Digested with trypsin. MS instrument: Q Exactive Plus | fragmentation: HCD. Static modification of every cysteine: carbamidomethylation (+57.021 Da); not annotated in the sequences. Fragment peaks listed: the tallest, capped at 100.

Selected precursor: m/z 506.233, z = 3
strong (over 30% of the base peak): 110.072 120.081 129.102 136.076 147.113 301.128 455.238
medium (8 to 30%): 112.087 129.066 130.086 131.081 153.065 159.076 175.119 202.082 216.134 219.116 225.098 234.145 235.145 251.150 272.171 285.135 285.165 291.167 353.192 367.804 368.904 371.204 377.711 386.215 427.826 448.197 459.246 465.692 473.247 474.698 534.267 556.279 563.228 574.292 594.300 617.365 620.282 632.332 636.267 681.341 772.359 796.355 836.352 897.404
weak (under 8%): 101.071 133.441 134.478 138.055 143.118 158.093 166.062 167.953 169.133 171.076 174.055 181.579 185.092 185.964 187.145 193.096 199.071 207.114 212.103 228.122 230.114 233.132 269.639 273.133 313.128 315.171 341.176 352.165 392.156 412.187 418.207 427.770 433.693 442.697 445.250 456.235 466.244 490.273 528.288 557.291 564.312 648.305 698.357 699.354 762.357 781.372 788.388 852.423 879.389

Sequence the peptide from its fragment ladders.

With a charge of 3+, the precursor at m/z 506.233 amounts to 1515.677 Da as a neutral molecule.

The y series goes from the C-terminus, and its starting value is water plus a proton (19.018):
y1 147.113: +128.095 = K
y2 234.145: +87.032 = S
y3 371.204: +137.059 = H
y4 534.267: +163.063 = Y
y5 681.341: +147.074 = F
y6 796.355: +115.014 = D
y7 897.404: +101.049 = T
Last y ion to whole peptide (MH+): 619.28 = a gap (residues unknown)

In the b series, reading runs from the N-terminus and begins at a proton (1.007):
b2 285.165: +284.158 = maybe Q + R; order not shown
b3 386.215: +101.050 = T
b4 473.247: +87.032 = S
b5 620.282: +147.035 = M(+15.99)
b7 836.352: +216.070 = maybe D + T, or E + S; order not shown

What the steps support is [gap 284.158]TSM(+15.99)TDFYHSK; they leave the rest open.

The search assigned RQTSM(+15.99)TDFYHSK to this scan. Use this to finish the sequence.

284.158 = RQ (calculated 284.160)
Peptide mass: 1515.678 Da (calculated).

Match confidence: almost certain
Assignments:
- 101.071: Imm-Q
- 110.072: Imm-H
- 112.087: Imm-R-NH3
- 120.081: Imm-F
- 129.102: y1-H2O
- 130.086: y1-NH3
- 136.076: Imm-Y
- 147.113: y1
- 216.134: y2-H2O
- 228.122: b4-H2O^2
- 234.145: y2
- 285.165: b2
- 352.165: b6-H2O^2
- 353.192: y3-H2O
- 371.204: y3
- 386.215: b3
- 445.250: a4
- 448.197: internal FYH
- 455.238: b4-H2O
- 473.247: b4
- 534.267: y4
- 563.228: internal DFYH
- 620.282: b5
- 681.341: y5
- 772.359: b7-CH4SO
- 796.355: y6
- 836.352: b7
- 897.404: y7